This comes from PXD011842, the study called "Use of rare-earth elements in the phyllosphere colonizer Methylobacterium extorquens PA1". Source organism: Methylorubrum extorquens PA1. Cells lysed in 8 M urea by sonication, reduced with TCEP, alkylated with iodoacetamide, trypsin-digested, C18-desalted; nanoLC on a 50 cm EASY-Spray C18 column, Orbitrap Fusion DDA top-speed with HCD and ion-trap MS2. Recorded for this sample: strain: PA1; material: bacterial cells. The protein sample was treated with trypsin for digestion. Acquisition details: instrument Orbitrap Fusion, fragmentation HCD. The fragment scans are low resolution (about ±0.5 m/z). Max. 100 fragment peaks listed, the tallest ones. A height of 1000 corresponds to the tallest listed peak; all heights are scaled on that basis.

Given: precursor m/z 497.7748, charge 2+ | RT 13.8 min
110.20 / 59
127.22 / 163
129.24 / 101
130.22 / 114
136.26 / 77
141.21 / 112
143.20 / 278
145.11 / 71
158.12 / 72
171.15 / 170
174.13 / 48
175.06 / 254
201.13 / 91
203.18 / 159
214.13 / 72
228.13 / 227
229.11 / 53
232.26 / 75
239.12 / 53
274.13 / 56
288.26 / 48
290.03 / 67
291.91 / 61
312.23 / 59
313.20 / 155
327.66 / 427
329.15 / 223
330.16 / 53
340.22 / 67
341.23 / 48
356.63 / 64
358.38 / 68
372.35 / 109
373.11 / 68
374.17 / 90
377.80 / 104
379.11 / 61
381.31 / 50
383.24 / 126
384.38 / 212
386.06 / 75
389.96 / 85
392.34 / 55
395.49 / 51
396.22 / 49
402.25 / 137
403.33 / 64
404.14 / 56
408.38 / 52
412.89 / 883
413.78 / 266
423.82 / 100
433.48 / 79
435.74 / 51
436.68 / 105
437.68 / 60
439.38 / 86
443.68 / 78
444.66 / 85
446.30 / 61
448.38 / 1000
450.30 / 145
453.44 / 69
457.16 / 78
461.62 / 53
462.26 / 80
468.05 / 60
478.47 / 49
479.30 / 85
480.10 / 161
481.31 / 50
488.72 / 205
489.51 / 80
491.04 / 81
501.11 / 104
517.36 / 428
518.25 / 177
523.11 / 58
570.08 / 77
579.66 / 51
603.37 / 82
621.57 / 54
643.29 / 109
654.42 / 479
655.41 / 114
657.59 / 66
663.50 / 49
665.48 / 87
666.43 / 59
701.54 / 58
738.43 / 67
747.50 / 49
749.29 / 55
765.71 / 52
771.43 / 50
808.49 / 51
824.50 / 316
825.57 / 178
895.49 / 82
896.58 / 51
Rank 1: VAGLHDQVR
Match probability: 99%
Modified residues: none
Observed mass: 993.535 Da
Stretches of unproven order: none
Assignments:
mz,ion
175.06,y1
274.13,y2
402.25,y3
517.36,y4
654.42,y5
327.66,y5++
824.50,y7
412.89,y7++
895.49,y8
448.38,y8++
171.15,b2
228.13,b3
158.12,y1-NH3
143.20,a2
450.30,a5
488.72,parent-H2O++
110.20,imm(H)
518.25,y4 M+1
655.41,y5 M+1
825.57,y7 M+1
896.58,y8 M+1